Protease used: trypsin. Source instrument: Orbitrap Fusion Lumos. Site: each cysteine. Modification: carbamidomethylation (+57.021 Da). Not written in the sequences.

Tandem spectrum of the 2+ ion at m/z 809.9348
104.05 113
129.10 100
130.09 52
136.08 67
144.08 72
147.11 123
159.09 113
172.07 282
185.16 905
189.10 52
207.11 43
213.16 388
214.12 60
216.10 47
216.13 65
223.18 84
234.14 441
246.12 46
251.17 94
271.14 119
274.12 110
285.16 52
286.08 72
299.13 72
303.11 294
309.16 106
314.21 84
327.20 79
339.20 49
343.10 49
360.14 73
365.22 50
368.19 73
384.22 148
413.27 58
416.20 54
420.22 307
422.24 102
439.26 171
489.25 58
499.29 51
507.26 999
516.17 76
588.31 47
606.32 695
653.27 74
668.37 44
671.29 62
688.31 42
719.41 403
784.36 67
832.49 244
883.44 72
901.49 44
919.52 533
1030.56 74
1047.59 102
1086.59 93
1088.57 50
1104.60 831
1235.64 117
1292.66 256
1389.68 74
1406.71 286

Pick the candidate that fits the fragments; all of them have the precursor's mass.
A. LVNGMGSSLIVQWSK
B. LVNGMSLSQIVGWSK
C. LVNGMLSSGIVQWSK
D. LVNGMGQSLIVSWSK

Answer: D
Looking at matched b and y ions, we get 11 for A, 10 for B, 10 for C and 16 for D.

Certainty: very strong, 99%
Peak labels: 104.05 M immonium, 129.10 y1-H2O, 130.09 y1-NH3, 144.08 internal NG-CO, 147.11 y1, 159.09 W immonium, 172.07 internal NG, 185.16 a2, 213.16 b2, 214.12 internal VN, 216.10 internal QS, 216.13 y2-H2O, 234.14 y2, 246.12 internal SW-CO, 271.14 internal VNG, 274.12 internal SW, 303.11 internal NGM, 314.21 internal SLI, 327.20 b3, 384.22 b4, 413.27 internal SLIV, 420.22 y3, 489.25 y4-H2O, 507.26 y4, 588.31 y5-H2O, 606.32 y5, 719.41 y6, 832.49 y7, 883.44 b9-NH3, 919.52 y8, 1030.56 y9-NH3, 1047.59 y9, 1086.59 y10-H2O, 1104.60 y10, 1235.64 y11, 1292.66 y12, 1389.68 y13-NH3, 1406.71 y13